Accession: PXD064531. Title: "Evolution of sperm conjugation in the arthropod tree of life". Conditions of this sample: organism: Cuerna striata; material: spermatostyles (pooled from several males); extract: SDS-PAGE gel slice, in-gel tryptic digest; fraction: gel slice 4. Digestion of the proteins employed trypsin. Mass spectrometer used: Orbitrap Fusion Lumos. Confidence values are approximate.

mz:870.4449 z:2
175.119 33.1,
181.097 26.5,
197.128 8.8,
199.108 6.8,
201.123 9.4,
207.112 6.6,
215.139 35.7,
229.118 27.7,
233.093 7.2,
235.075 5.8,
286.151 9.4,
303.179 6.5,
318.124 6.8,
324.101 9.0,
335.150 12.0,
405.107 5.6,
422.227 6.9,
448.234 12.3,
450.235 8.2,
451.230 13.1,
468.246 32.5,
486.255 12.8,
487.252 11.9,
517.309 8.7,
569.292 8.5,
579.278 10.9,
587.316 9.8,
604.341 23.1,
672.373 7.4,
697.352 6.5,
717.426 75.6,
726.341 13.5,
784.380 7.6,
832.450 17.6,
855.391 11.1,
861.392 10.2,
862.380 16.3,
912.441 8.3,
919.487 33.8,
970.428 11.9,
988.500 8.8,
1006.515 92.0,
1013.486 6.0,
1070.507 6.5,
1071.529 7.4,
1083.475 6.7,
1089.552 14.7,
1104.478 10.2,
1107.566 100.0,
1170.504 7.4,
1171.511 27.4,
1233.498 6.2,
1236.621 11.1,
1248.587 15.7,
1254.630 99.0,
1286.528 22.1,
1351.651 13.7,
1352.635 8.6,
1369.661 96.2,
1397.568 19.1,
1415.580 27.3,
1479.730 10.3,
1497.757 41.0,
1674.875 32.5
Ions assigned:
y1+ 175.12
internal LS 201.12
a2+ 215.14
internal DL 229.12
y2-NH3+ 286.15
y2+ 303.18
b4-H2O+ 468.25
b4+ 486.26
y4+ 517.31
y5-NH3+ 587.32
y5+ 604.34
y6+ 717.43
y7+ 832.45
y8+ 919.49
y9-H2O+ 988.50
y9+ 1006.52
y10-H2O+ 1089.55
y10+ 1107.57
y11-H2O+ 1236.62
y11+ 1254.63
y12-H2O+ 1351.65
y12-NH3+ 1352.64
y12+ 1369.66
y13+ 1497.76
Proposed peptide: EIKDFTSSDLSTLQR - 99%
Chemical formula: C74H122N20O28
Monoisotopic mass: 1738.8737 Da
Mass error: +0.9 ppm
Matched intensity: 64%
Cleavages seen: 12 of 14
Residues whose order the peaks leave open: E1-I2, T12-L13
Another precursor seems to contribute: YC[Carbamidomethyl]EDSNNEFMLC[Carbamidomethyl]R (2+, m/z 869.34): b2+ 324.10, y2+ 335.15, y3+ 448.23, y4+ 579.28, y5+ 726.34, y6+ 855.39, y8+ 1083.48, y9+ 1170.50